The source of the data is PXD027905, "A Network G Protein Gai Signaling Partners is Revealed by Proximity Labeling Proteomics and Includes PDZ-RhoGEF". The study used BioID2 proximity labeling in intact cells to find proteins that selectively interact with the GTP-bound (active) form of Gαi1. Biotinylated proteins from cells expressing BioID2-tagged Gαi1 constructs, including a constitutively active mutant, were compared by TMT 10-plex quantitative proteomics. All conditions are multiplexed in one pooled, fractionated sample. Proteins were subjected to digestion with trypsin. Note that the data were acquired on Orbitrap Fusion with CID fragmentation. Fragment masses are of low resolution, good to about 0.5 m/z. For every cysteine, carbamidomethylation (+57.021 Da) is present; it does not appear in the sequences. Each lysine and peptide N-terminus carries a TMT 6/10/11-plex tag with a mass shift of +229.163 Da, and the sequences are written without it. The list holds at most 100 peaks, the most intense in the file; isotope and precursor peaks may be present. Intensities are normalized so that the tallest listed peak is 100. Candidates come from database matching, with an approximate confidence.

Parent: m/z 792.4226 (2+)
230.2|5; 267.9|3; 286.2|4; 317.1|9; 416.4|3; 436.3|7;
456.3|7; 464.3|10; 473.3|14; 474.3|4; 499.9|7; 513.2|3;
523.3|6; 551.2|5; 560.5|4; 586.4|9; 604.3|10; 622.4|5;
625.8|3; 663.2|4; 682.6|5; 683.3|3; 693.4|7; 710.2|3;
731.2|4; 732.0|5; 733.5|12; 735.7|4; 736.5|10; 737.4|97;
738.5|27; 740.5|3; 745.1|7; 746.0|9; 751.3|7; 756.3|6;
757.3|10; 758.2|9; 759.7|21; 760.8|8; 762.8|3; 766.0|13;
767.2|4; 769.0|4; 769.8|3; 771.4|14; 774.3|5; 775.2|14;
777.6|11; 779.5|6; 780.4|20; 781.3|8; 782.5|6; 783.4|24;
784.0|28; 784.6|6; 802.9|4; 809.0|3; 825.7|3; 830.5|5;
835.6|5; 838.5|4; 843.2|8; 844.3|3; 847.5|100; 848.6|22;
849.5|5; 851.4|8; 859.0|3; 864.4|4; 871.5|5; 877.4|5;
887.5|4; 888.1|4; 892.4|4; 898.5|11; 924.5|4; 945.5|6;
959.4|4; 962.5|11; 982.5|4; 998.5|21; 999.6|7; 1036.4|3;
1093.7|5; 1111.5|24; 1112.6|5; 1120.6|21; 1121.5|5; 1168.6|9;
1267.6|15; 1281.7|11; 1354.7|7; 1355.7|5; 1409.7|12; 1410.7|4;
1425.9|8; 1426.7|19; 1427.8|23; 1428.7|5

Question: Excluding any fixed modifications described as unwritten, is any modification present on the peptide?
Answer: None to report.

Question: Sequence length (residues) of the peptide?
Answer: Residue count: 12.

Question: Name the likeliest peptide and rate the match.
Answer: SFSADNFIGIQR
Posterior probability: 99%

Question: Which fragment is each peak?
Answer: 416.4 y3+; 473.3 y4+; 586.4 y5+; 733.5 y6+; 847.5 y7+; 962.5 y8+; 1120.6 y10+; 1267.6 y11+; 317.1 b1+; 464.3 b2+; 551.2 b3+; 622.4 b4+; 737.4 b5+; 851.4 b6+; 998.5 b7+; 1111.5 b8+; 1168.6 b9+; 1281.7 b10+; 1409.7 b11+; 286.2 y2-NH3+; 456.3 y4-NH3+; 830.5 y7-NH3+; 945.5 y8-NH3+; 604.3 b4-H2O+; 436.3 a2+; 523.3 a3+; 783.4 prec-H2O++; 474.3 y4+ iso1; 738.5 b5+ iso1; 848.6 y7+ iso1; 999.6 b7+ iso1; 1112.6 b8+ iso1; 1121.5 y10+ iso1; 1410.7 b11+ iso1